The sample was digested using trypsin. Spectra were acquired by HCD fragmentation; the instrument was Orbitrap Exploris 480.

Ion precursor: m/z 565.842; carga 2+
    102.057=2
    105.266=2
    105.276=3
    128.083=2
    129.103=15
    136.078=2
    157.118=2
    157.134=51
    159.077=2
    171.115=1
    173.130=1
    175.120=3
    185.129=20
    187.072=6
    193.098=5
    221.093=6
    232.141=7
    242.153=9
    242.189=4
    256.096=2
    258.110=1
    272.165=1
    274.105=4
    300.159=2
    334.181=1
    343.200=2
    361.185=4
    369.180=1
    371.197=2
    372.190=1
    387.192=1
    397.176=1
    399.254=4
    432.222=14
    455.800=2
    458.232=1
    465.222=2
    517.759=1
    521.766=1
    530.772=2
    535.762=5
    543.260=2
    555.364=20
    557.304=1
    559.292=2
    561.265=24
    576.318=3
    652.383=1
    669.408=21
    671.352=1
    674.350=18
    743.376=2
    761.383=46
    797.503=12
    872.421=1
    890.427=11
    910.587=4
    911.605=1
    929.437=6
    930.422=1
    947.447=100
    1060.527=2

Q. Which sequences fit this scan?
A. GYLKNPAVLR
Certainty: secure

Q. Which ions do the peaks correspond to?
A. 136.08 -> Y immonium | 175.12 -> y1+ | 193.10 -> a2+ | 221.09 -> b2+ | 334.18 -> b3+ | 399.25 -> y7++ | 455.80 -> y8++ | 555.36 -> y5+ | 559.29 -> b5-NH3+ | 576.32 -> b5+ | 652.38 -> y6-NH3+ | 669.41 -> y6+ | 797.50 -> y7+ | 910.59 -> y8+
Apparently also in the isolation window: ALGESLEAEGR, 2+, precursor 566.29. Ions: 185.13 -> b2+ | 232.14 -> y2+ | 242.15 -> b3+ | 361.19 -> y3+ | 371.20 -> b4+ | 432.22 -> y4+ | 561.27 -> y5+ | 674.35 -> y6+ | 761.38 -> y7+ | 890.43 -> y8+ | 947.45 -> y9+ | 1060.53 -> y10+